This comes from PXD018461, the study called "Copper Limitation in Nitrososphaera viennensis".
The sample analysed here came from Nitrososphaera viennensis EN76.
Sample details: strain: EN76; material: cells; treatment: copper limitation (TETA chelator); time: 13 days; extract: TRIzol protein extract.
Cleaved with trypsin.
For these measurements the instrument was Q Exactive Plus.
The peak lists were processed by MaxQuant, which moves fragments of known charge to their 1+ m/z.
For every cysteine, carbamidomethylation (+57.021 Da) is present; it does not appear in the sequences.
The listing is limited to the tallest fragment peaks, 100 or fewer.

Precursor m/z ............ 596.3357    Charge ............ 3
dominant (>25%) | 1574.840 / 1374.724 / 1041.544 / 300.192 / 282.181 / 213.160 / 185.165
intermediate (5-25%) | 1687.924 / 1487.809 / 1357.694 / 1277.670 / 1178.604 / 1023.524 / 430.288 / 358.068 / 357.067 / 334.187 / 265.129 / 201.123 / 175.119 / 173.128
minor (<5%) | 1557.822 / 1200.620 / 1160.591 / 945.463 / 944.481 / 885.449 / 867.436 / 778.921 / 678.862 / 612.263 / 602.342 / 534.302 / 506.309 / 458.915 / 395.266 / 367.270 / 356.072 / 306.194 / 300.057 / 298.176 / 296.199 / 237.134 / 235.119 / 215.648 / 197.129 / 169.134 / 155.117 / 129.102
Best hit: VLSLPVHPGVGEGDVRR
Confidence: 99%
Chemical formula: C78H131N25O23 | Theoretical neutral mass: 1785.9850 Da | Mass error: +0.2 ppm | Bonds covered: 10 of 16 | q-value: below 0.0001 | Source protein: Putative PLP-dependent glutamine-scyllo-inositol transaminase (NVIE_023850, A0A060HT36) | Protein positions: 341-357 | Protein's organism: Nitrososphaera viennensis
Annotation:
internal PV-28	169.134
internal LS-28	173.128
y1	175.119
a2	185.165
internal PV	197.129
internal LS	201.123
b2	213.160
y3^2+	215.648
internal HP	235.119
internal VH	237.134
b3-18	282.181
internal SLP	298.176
b3	300.192
internal PVH	334.187
b4-18	395.266
y3	430.288
y5	602.342
y13-18^2+	678.862
y15-18^2+	778.921
y10-18	1023.524
y10	1041.544
y11-18	1160.591
y11	1178.604
y12	1277.670
y13	1374.724
y14	1487.809
y15-17	1557.822
y15	1574.840
y16	1687.924